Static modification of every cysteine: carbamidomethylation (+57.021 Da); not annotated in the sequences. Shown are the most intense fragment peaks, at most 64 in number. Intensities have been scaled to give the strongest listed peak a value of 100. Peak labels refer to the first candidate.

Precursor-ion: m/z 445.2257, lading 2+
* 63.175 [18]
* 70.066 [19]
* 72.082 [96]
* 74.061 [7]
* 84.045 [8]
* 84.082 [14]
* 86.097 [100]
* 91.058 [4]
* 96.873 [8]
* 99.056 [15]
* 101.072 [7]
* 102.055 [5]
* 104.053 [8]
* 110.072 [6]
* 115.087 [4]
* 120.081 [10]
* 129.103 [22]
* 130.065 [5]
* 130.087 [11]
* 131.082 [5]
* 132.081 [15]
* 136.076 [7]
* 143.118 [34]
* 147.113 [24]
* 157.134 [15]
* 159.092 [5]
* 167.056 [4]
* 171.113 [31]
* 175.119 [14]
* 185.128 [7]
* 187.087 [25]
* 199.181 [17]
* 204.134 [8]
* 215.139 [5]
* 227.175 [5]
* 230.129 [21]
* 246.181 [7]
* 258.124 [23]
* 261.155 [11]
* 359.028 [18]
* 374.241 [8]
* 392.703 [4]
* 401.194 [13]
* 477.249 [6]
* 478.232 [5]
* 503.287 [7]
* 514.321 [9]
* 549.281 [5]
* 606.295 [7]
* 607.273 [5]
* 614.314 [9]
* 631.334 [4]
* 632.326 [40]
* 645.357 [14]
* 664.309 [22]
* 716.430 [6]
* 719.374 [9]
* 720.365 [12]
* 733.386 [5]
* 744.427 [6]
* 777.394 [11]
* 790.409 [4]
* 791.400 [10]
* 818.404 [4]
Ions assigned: y1 +K = 147.113, y2 +G = 204.134, y3 +G = 261.155, y4 +I = 374.241, y5 +E = 503.287, y6 +E = 632.326, y7 +W = 818.404, b2 +AW = 258.124, y1-H2O = 129.103, y1-NH3 = 130.087, y6-H2O = 614.314, y7-NH3++ = 401.194, a2 = 230.129, imm E-H2O = 84.045, imm K-NH3 = 84.082, imm L/I = 86.097, imm E = 102.055, imm W = 159.092
Proposed peptides:
#1 AWEEIGGK | 99%
Modified residues: none
Elemental formula: C40H60N10O13
Calculated monoisotopic mass: 888.4341 Da
Explained intensity: 37%
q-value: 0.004
Observed mass: 888.437 Da

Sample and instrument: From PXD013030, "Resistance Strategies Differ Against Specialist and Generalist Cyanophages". Recorded for this sample: organism: Synechococcus; treatment: cyanophage infection. The proteins had been digested by trypsin. Instrument = Q Exactive; fragmentation = HCD.